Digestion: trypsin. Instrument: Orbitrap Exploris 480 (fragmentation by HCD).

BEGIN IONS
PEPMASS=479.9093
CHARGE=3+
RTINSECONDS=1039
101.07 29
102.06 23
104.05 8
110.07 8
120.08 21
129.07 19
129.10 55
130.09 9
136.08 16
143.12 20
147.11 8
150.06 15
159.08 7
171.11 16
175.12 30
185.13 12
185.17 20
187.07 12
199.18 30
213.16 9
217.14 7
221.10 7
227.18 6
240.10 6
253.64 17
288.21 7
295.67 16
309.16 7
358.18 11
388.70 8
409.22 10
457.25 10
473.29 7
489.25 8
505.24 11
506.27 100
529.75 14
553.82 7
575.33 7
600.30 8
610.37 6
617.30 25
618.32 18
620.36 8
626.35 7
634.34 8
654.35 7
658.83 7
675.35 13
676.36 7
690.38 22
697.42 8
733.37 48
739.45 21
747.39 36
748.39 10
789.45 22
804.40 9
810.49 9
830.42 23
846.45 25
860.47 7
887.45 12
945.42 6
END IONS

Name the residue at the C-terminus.
Arginine, symbol R.

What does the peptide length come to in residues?
Peptide length = 13 residues.

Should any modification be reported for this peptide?
No modification to report.

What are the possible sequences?
GGKDFLGEQPYAR
Conf.: 0.99
Close rivals: -

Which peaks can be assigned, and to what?
imm(Q) = 101.07, imm(E) = 102.06, imm(F) = 120.08, imm(Y) = 136.08, y1 = 175.12, y4^2 = 253.64, y5-NH3^2 = 309.16, b4 = 358.18, y3 = 409.22, y4-NH3 = 489.25, b5 = 505.24, y4 = 506.27, y5-NH3 = 617.30, b6 = 618.32, y5 = 634.34, b7 = 675.35, b8 = 804.40

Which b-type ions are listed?
b4, b5, b6, b7 and b8.

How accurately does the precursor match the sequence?
Calculated m/z: 479.9089; error: +0.9 ppm.